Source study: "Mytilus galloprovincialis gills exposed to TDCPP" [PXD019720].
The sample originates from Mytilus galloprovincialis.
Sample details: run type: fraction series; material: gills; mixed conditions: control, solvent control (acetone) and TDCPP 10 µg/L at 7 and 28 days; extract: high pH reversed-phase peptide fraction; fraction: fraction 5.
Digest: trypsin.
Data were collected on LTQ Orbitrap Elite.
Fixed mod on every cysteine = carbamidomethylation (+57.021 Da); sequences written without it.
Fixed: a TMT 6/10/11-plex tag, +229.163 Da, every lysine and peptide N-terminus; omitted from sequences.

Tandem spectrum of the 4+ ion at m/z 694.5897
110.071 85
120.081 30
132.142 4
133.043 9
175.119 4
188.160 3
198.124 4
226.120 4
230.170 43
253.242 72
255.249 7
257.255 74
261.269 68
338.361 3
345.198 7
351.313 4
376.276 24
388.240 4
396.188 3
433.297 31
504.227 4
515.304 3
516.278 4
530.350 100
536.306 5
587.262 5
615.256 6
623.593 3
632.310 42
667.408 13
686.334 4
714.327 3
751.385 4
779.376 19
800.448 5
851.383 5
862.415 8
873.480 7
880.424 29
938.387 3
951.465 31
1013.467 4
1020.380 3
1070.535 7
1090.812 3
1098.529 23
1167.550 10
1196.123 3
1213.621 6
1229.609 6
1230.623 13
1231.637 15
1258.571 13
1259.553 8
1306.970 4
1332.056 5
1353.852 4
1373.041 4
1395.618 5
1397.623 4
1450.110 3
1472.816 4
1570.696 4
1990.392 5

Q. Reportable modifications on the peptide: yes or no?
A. None to report.

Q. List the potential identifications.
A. DATDFTAFCHPQTCQVHPGK (prob. 99%)

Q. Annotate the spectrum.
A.
| m/z | ion |
|---|---|
| 376.276 | y1+ |
| 433.297 | y2+ |
| 530.350 | y3+ |
| 667.408 | y4+ |
| 345.198 | b1+ |
| 632.310 | b4+ |
| 779.376 | b5+ |
| 880.424 | b6+ |
| 951.465 | b7+ |
| 1098.529 | b8+ |
| 1258.571 | b9+ |
| 1395.618 | b10+ |
| 862.415 | b6-H2O+ |
| 388.240 | a2+ |
| 751.385 | a5+ |
| 1070.535 | a8+ |
| 198.124 | PQ-CO internal |
| 226.120 | PQ internal |
| 615.256 | PQTCQ internal |
| 714.327 | PQTCQV internal |
| 110.071 | immonium H |
| 120.081 | immonium F |
| 133.043 | immonium C(cam) |
| 230.170 | intact tag |

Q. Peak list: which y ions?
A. y1, y2, y3 and y4.